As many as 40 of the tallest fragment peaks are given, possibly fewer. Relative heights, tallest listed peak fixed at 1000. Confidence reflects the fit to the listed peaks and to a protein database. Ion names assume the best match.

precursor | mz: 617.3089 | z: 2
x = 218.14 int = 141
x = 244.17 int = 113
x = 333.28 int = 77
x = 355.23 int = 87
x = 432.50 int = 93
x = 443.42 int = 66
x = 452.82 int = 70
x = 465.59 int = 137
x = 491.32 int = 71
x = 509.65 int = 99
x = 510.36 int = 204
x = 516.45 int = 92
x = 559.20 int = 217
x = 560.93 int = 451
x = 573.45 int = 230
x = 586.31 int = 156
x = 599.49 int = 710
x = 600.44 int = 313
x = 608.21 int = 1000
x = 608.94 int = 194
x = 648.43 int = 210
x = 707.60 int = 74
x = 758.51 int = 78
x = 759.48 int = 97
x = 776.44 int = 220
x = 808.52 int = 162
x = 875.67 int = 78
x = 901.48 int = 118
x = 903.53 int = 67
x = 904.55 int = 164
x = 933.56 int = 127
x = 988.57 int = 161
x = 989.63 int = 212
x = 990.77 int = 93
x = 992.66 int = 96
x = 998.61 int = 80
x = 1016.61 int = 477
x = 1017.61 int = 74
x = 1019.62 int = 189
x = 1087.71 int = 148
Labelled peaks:
- p-H2O 2+, 608.21
- b8, 1016.61
- y9 2+, 560.93
- y6, 776.44
- y5, 648.43
- y8 2+, 510.36
- y8, 1019.62
- y7, 904.55
- a8, 988.57
- b5, 586.31
- b9, 1087.71
- y2, 218.14
- b7, 901.48
- y6-NH3, 759.48
- b8-H2O, 998.61
- y6-H2O, 758.51
- y3, 333.28
- b8 iso1, 1017.61
- y7 2+, 452.82
Call: ITDKQWEDAK (confident)
Modifications: none | Molecular formula: C54H84N14O19 | Intensity explained: 55% | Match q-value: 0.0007 | Measured neutral mass: 1232.603 Da | Order not shown by the fragments: W6-E7

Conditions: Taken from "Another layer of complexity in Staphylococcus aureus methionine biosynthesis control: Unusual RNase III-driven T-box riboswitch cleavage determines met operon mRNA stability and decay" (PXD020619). Sample organism: Staphylococcus aureus subsp. aureus str. Newman. The sample: strain: Newman; material: cells; medium: chemically defined medium without methionine; treatment: methionine addition after methionine deprivation; dose: 10 mM methionine. The proteins were cleaved with trypsin. Fragment m/z values are accurate only to about 0.5.